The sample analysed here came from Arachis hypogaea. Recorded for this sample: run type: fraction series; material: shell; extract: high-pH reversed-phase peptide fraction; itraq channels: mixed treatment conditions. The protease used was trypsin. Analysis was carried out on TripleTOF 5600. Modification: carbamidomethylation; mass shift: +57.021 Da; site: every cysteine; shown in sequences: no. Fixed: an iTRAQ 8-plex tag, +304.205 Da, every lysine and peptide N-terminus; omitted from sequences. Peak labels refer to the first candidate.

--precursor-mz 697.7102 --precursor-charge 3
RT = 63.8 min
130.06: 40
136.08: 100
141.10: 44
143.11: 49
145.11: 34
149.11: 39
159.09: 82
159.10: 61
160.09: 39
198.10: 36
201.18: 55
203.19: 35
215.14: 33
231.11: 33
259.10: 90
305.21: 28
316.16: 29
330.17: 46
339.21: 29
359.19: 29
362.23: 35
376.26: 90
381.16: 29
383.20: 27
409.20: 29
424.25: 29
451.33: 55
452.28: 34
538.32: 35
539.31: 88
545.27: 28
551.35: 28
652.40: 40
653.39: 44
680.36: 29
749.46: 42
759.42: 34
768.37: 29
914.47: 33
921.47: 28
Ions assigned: y8+ at 914.47, b1+ at 376.26, b2+ at 539.31, b3+ at 652.40, b4+ at 749.46, imm. Y at 136.08
Candidates:
1. AYLPVIESFGFSSTLR (very likely)
Precursor error: -12.8 ppm | Matched intensity: 23% | Precursor neutral mass: 2090.109 Da | Order not fixed by the main ion series: V5-S8, F9-R16